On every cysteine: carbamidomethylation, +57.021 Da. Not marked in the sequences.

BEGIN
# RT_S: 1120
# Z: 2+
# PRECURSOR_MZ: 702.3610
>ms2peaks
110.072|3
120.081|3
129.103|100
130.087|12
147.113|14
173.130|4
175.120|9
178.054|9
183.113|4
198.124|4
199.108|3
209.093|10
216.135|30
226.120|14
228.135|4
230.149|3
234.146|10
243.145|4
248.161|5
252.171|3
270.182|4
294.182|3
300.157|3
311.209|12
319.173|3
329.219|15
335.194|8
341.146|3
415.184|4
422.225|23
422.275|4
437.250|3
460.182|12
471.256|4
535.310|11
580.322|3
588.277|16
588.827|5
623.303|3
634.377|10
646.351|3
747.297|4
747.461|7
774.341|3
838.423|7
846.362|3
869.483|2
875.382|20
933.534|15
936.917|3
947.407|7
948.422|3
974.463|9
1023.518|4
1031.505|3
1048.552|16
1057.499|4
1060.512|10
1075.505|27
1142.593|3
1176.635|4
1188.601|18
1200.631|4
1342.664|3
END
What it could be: {"SKITVTADGQFSK with a sodium ion in place of a proton (+21.982 Da) (unlocalised)": "highly likely"}
Measured neutral mass: 1402.707 Da
Matched peaks: 120.08 = immonium F, 129.10 = y_1-H2O, 130.09 = y_1-NH3, 147.11 = y_1, 198.12 = b_2-H2O, 199.11 = b_2-NH3, 216.14 = b_2, 234.15 = y_2, 311.21 = b_3-H2O, 329.22 = b_3, 774.34 = y_7, 838.42 = b_8, 875.38 = y_8, 974.46 = y_9, 1023.52 = b_10, 1057.50 = y_10-H2O, 1075.51 = y_10, 1188.60 = y_11

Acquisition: The origin of the sample is Arabidopsis thaliana. Conditions of this sample: material: seedlings, 3 days old; strain: Col-0; genotype: pACTIN2::FLAG-eL18y transgenic; extract: anti-FLAG immunoprecipitate; method: in-gel digest, nanoLC-MS/MS Q Exactive. The protein sample was treated with trypsin for digestion. Precursors were fragmented using HCD.